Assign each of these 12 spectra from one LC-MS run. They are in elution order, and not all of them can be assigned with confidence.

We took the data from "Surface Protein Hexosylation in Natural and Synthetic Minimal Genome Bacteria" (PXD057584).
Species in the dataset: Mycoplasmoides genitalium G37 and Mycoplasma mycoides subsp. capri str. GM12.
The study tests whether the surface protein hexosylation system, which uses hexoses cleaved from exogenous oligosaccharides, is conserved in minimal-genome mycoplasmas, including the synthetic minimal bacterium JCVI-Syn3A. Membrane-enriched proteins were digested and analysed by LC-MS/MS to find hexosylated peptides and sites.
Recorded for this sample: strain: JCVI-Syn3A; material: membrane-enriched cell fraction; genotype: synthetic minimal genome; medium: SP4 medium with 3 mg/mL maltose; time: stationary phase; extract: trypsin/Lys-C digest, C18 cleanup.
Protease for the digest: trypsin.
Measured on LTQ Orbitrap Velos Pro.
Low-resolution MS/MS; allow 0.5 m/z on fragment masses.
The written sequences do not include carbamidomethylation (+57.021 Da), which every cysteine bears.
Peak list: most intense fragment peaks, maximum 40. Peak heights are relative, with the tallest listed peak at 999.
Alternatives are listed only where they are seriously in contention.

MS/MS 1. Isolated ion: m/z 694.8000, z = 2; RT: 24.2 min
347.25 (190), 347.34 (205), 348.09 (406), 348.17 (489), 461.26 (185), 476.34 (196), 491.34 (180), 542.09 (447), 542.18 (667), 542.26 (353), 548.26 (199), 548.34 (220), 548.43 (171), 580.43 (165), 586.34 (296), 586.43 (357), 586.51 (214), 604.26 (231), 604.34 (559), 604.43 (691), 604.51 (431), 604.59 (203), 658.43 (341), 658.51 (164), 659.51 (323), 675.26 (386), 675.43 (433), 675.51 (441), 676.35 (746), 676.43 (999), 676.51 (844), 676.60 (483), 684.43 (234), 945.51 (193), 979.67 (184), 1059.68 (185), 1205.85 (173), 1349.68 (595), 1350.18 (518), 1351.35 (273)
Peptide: none found

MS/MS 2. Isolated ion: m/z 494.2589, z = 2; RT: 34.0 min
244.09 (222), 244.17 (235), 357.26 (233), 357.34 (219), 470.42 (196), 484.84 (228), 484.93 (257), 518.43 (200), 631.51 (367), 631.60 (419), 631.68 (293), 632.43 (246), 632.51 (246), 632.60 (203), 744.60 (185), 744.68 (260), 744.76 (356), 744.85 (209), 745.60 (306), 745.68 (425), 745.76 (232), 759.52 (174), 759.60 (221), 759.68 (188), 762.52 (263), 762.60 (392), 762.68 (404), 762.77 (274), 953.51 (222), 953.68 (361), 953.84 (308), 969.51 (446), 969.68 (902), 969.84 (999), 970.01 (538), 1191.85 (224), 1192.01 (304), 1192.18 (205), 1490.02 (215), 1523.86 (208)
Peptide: not identified

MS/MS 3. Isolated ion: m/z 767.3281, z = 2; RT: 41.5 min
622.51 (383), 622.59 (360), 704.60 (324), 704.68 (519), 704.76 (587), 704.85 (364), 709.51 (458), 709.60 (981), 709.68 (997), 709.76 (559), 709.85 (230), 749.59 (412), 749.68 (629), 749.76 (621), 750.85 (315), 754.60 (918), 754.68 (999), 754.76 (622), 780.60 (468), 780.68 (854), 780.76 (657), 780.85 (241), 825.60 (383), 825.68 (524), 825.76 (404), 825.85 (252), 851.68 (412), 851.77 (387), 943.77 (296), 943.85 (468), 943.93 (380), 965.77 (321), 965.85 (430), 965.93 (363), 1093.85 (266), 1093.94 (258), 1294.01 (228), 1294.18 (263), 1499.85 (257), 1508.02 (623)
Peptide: [-17.0265]-QEAEQNAASDCLSK - 99%
Elemental formula: C60H96N18O27S | Order taken from the database: Q1-E2, A3-E4, D10-K14
Annotation: 622.51 -> y5 | 709.68 -> y6 | 780.68 -> y7 | 851.68 -> y8 | 965.85 -> y9 | 1093.85 -> y10 | 1294.01 -> y12 | 754.68 -> b7 | 825.68 -> b8

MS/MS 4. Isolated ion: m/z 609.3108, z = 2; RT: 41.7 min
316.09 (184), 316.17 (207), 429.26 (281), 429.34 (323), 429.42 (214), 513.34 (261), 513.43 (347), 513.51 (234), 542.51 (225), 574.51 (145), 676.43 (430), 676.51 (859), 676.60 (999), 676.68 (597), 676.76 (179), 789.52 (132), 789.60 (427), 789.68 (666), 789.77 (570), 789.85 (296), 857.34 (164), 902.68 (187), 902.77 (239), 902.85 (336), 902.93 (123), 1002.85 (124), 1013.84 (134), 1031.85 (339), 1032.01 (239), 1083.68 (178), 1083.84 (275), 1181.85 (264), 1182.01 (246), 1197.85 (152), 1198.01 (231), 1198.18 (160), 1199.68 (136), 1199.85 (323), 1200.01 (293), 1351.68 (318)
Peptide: DAELIYGHTAK - 90%
Elemental formula: C54H84N14O18 | Order taken from the database: D1-A2, G7-K11
Annotation: 513.43 -> y5 | 676.60 -> y6 | 789.68 -> y7 | 902.85 -> y8 | 1031.85 -> y9 | 316.17 -> b3 | 429.34 -> b4 | 542.51 -> b5 | 1013.84 -> y9-H2O

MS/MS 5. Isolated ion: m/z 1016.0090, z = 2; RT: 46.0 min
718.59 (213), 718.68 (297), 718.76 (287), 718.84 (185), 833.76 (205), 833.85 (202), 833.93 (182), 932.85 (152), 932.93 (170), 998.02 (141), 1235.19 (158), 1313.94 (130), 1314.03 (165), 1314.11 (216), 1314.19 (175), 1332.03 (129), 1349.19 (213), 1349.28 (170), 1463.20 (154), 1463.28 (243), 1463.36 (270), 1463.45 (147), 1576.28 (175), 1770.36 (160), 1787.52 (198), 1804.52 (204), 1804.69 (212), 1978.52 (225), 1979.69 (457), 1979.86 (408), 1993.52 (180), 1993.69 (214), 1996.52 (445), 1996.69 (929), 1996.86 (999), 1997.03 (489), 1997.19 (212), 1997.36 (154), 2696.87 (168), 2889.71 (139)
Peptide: LNNNLNNNSTVDSEINKK - 90%
Elemental formula: C82H139N27O33 | Order taken from the database: L1-N4, N6-T10, S13-K18
Annotation: 718.68 -> y6 | 833.76 -> y7 | 932.93 -> y8 | 1463.20 -> y13 | 1576.28 -> y14 | 1314.03 -> b12 | 1332.03 -> y12-NH3

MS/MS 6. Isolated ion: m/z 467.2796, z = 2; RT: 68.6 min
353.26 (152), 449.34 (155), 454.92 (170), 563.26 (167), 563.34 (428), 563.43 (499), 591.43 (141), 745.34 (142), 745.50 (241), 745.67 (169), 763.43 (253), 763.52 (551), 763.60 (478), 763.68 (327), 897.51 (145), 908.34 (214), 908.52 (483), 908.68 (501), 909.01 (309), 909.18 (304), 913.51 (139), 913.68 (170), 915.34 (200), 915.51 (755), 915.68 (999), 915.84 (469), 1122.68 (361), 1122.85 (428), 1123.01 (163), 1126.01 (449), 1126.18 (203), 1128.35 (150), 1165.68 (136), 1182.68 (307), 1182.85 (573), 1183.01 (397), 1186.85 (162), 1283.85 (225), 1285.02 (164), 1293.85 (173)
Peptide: VASLGLAFR - 90%
Elemental formula: C43H72N12O11 | Order taken from the database: V1-A2, S3-L4, G5-R9
Annotation: 563.43 -> y5 | 763.52 -> y7 | 745.50 -> y7-H2O | 353.26 -> b4-H2O

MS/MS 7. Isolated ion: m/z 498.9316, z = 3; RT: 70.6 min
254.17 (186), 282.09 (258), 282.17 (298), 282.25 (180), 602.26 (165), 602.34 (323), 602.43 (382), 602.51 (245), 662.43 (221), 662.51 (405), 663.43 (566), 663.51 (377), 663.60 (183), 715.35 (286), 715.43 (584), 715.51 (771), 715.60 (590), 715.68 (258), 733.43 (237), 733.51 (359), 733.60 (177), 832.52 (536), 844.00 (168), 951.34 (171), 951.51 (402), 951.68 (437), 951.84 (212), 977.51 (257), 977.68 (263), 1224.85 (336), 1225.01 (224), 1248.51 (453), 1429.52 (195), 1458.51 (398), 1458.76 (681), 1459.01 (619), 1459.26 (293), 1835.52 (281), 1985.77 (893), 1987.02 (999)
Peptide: IGSTVQFVSSLDNK - 60%
Annotation: 663.43 -> y6 | 733.51 -> b7 | 832.52 -> b8 | 715.51 -> b7-H2O

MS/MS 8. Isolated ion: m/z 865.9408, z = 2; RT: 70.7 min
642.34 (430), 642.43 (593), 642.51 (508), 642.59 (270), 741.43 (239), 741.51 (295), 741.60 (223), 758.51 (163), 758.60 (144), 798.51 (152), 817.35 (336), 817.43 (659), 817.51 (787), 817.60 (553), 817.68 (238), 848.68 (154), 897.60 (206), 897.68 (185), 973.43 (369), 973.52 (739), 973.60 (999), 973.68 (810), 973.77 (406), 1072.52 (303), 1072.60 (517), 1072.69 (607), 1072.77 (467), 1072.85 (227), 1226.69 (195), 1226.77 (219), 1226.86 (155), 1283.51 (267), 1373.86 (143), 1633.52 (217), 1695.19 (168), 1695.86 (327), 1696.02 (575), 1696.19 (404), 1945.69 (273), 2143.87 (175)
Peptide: QLGFNVVGVSQDEPNK - 90%
Elemental formula: C75H119N21O26 | Order taken from the database: Q1-V6, G8-V9, S10-E13, P14-K16
Annotation: 817.51 -> y7 | 973.60 -> y9 | 1072.69 -> y10 | 758.51 -> b7 | 1373.86 -> b13 | 642.43 -> b6-NH3 | 741.51 -> b7-NH3 | 798.51 -> b8-NH3 | 897.60 -> b9-NH3 | 1226.77 -> b12-H2O

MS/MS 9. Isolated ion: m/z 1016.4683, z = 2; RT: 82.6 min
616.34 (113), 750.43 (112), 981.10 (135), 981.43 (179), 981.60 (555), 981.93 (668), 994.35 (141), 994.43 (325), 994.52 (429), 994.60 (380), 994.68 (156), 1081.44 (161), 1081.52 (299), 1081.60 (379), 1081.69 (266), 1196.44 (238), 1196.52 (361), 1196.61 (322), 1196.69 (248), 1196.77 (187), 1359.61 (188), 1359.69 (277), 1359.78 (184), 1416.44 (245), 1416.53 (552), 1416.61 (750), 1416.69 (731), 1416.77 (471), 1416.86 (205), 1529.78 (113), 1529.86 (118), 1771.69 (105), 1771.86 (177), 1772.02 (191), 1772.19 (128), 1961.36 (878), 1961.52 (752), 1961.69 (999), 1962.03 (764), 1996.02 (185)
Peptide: FLQNLGYDSPFSEEETR - 90%
Elemental formula: C90H130N22O32 | Order taken from the database: F1-L2, Q3-N4, P10-F11, S12-R17
Annotation: 750.43 -> y6 | 994.52 -> y8 | 1081.60 -> y9 | 1196.52 -> y10 | 1359.69 -> y11 | 1416.61 -> y12 | 1529.86 -> y13 | 1772.02 -> y15 | 616.34 -> b5

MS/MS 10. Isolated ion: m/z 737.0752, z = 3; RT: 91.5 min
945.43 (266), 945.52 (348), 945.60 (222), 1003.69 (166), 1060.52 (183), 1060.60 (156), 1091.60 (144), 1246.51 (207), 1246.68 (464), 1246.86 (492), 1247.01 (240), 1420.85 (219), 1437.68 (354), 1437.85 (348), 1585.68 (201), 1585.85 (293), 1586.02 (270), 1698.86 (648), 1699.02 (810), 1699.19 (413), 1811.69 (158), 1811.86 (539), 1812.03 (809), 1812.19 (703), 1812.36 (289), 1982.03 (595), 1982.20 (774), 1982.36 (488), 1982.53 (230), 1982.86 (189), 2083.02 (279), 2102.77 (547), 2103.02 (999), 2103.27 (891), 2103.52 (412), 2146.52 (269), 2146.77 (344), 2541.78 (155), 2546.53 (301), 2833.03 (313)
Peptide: QVGLIIVNALKDPSEENLEK - 90%
Elemental formula: C97H165N25O33 | Order taken from the database: Q1-V2, G3-L4, V7-K11, P13-K20
Annotation: 945.52 -> y8 | 1060.52 -> y9 | 1585.85 -> y14 | 1699.02 -> y15 | 1812.03 -> y16 | 1982.20 -> y18 | 1003.69 -> b10-H2O | 1246.86 -> b12-H2O

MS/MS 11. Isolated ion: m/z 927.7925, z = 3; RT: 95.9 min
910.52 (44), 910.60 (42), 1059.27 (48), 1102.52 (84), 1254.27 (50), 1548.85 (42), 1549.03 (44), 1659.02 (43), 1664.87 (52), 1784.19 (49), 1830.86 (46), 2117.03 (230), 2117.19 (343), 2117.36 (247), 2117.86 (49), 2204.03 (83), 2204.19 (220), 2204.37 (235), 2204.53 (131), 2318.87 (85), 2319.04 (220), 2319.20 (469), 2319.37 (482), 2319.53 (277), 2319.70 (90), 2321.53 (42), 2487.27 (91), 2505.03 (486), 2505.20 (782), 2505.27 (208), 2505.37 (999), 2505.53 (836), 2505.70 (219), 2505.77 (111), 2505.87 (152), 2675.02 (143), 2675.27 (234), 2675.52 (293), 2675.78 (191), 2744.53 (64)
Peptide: YISVDSPDQIDEPITHFYIVTNSK - 60%
Annotation: 1549.03 -> y13 | 2117.19 -> y18 | 1059.27 -> y18²⁺ | 2204.37 -> y19 | 1102.52 -> y19²⁺ | 2319.37 -> y20 | 2505.37 -> y22 | 2487.27 -> y22-H2O

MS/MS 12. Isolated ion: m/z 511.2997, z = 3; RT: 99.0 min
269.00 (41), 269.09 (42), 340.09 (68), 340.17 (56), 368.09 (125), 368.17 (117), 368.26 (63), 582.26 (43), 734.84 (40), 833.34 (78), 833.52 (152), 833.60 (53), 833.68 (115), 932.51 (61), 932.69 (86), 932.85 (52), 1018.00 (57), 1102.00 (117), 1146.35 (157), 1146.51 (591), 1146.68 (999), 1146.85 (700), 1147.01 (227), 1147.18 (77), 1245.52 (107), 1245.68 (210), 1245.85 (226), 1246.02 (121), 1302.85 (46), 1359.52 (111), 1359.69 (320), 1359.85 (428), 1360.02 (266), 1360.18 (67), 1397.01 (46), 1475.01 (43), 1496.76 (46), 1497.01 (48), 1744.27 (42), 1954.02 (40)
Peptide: none found